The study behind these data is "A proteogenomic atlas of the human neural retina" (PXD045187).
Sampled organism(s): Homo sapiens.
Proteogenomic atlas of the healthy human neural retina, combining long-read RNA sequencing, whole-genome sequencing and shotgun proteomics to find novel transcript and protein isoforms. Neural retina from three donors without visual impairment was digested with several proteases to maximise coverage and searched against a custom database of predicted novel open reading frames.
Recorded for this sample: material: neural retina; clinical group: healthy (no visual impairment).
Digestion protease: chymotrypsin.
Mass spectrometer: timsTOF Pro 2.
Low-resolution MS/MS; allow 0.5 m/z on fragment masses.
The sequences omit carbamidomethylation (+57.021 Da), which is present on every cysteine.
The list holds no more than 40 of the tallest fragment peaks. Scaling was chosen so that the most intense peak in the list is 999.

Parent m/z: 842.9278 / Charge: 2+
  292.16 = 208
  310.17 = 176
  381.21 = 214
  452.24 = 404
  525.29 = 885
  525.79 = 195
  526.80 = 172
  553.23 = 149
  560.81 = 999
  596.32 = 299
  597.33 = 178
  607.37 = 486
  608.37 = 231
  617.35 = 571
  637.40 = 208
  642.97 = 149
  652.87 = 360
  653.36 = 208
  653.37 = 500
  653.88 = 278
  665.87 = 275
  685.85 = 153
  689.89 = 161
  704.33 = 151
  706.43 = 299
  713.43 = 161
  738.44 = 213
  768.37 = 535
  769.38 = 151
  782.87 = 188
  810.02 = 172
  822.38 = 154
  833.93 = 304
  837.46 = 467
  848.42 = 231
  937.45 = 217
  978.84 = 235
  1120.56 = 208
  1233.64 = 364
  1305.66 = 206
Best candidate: LAPPEVVMDPALAAQY (confidence 0.90)
Molecular formula: C77H121N17O23S | Calculated monoisotopic mass: 1683.8542 Da | Precursor mass error: -7.8 ppm | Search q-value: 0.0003 | From protein: GTP-binding nuclear protein Ran (RAN, P62826) | Location: 182-197 | Organism: Homo sapiens | Precursor neutral mass: 1683.841 Da | Cleavage: one end was not made by the enzyme | Residues whose order the peaks leave open: L1-V6, D9-A11, Q15-Y16
What each peak is:
y2-H2O: 292.16
y2: 310.17
y3: 381.21
y4: 452.24
b6: 607.37
b6+i: 608.37
b7: 706.43
parent-H2O^2: 833.93
b8: 837.46
y8: 848.42
b11: 1120.56
b12: 1233.64